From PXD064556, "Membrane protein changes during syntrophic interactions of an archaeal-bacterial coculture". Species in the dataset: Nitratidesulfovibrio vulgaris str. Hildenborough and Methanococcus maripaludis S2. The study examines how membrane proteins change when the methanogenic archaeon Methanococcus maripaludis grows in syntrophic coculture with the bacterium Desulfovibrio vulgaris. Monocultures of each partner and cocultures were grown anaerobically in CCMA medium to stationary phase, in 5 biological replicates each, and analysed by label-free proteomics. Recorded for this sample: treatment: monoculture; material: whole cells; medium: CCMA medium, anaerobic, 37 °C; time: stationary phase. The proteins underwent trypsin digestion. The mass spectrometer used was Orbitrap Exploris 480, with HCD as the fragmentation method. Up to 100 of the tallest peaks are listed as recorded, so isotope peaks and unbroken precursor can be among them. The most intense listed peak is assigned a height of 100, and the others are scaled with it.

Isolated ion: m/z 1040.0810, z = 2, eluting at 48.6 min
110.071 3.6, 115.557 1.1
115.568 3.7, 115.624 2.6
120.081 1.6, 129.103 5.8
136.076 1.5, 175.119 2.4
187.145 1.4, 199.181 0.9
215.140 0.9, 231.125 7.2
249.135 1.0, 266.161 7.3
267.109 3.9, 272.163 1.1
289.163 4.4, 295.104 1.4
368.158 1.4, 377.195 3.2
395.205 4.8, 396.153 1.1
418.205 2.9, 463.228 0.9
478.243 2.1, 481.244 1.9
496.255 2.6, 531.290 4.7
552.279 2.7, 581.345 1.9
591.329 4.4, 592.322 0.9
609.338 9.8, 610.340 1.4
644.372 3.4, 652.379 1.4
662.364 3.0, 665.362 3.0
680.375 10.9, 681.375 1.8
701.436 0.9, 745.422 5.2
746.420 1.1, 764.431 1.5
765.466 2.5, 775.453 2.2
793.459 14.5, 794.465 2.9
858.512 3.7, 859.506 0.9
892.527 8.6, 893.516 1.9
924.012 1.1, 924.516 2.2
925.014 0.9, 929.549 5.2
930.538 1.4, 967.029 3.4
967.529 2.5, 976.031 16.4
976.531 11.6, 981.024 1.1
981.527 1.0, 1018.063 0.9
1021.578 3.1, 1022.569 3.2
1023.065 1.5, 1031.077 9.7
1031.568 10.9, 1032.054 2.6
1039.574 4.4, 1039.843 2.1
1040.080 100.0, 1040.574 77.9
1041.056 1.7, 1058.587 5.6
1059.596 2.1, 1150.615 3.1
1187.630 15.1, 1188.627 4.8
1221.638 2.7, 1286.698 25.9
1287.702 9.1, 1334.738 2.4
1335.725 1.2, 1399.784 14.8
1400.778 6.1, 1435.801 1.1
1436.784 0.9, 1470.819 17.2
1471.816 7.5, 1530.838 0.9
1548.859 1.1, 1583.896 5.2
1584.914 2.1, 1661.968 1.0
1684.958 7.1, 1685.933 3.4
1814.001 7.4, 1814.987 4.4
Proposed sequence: KHETLAIVEEALTIIENR
P(correct): 0.99
Competing matches: n/a
PTMs: none | Molecular formula: C91H155N25O30 | Calculated mass: 2078.1372 Da | Precursor mass error: +4.9 ppm | Matched intensity: 84% | Backbone bonds with an ion: 17 of 17 | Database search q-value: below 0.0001 | Residues whose order the peaks leave open: none
Peaks accounted for:
ion	m/z
y1 +R	175.12
y2 +N	289.16
y3 +E	418.21
y4 +I	531.29
y5 +I	644.37
y6 +T	745.42
y7 +L	858.51
y8 +A	929.55
y9 +E	1058.59
y10 +E	1187.63
y11 +V	1286.70
y12 +I	1399.78
y13 +A	1470.82
y14 +L	1583.90
y15 +T	1684.96
y16 +E	1814.00
y17++ +H	976.03
b2 +KH	266.16
b3 +E	395.21
b4 +T	496.26
b5 +L	609.34
b6 +A	680.38
b7 +I	793.46
b8 +V	892.53
b9 +E	1021.58
b10 +E	1150.62
b12 +AL	1334.74
b14 +TI	1548.86
b15 +I	1661.97
y17-H2O++	967.03
b2-NH3	249.14
b3-H2O	377.20
b4-H2O	478.24
b5-H2O	591.33
b6-H2O	662.36
b7-H2O	775.45
a5	581.35
a6	652.38
a7	765.47
p-H2O++	1031.08
p++	1040.08
internal-TL-CO	187.15
internal-TL	215.14
internal-HE	267.11
internal-HET	368.16
internal-HETL	481.24
immonium H	110.07
b5 13C	610.34
b6 13C	681.38
y6 13C	746.42
b7 13C	794.47
y17-H2O++ 13C	967.53
y17++ 13C	976.53
p++ 13C	1040.57
y9 13C	1059.60
y10 13C	1188.63
y11 13C	1287.70
y12 13C	1400.78
y13 13C	1471.82